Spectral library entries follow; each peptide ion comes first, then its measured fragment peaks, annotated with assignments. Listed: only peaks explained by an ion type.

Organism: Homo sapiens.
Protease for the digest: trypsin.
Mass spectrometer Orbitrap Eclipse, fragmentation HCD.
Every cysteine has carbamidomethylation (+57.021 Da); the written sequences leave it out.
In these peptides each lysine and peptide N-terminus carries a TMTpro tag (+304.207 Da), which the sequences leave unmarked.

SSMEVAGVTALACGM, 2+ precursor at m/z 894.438
228.134(6.8) VAG internal
305.214(23.8) tag ion
349.100(8.8) y3-18
367.110(16.6) y3
392.246(13.0) b1
479.278(5.9) b2
610.318(16.1) b3
711.365(10.4) a4
739.360(100.0) b4
810.434(7.7) a5
838.429(62.3) b5
909.465(40.5) b6
966.487(59.7) b7
1065.554(9.2) b8
How sure: 0.99

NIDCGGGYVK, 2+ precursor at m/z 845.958
305.214(51.1) tag ion
419.257(86.4) b1
451.320(100.0) y1
504.346(28.0) a2
532.342(28.9) b2
550.388(33.9) y2
647.368(59.6) b3
713.451(17.0) y3
779.402(22.1) a4
807.399(17.0) b4
864.419(21.0) b5
921.441(19.5) b6
978.464(30.5) b7
1044.545(34.1) y7
1113.529(43.0) a8
1141.528(42.0) b8
1159.573(19.4) y8
1240.594(22.4) b9
How sure: 0.99